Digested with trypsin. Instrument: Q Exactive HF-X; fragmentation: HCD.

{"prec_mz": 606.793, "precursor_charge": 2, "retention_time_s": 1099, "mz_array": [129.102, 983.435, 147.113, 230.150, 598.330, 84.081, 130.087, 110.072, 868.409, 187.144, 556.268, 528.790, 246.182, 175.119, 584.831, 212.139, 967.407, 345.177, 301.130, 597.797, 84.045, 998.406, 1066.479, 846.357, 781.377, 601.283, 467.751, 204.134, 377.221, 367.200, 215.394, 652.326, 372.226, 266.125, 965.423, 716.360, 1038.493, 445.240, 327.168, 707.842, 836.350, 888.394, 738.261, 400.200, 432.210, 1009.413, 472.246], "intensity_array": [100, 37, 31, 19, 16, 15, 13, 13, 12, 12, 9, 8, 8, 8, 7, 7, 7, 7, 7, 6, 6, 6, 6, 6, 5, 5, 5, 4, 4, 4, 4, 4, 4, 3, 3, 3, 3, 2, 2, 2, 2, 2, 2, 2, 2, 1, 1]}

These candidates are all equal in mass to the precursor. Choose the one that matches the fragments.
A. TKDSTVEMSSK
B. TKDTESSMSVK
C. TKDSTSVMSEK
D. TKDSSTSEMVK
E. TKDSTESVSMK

D, sequence TKDSSTSEMVK. Totals of matched b and y ions: 9 for A, 9 for B, 9 for C, 12 for D and 9 for E.

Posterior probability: 99%
Peak identities: 147.11 (y(1)), 246.18 (y(2)), 377.22 (y(3)), 781.38 (y(7)), 868.41 (y(8)), 983.44 (y(9)), 556.27 (y(10)^2), 230.15 (b(2)), 345.18 (b(3)), 432.21 (b(4)), 967.41 (b(9)), 1066.48 (b(10)), 129.10 (y(1)-H2O), 130.09 (y(1)-NH3), 965.42 (y(9)-H2O), 212.14 (b(2)-H2O), 327.17 (b(3)-H2O), 84.05 (Imm-E-H2O), 84.08 (Imm-K-NH3)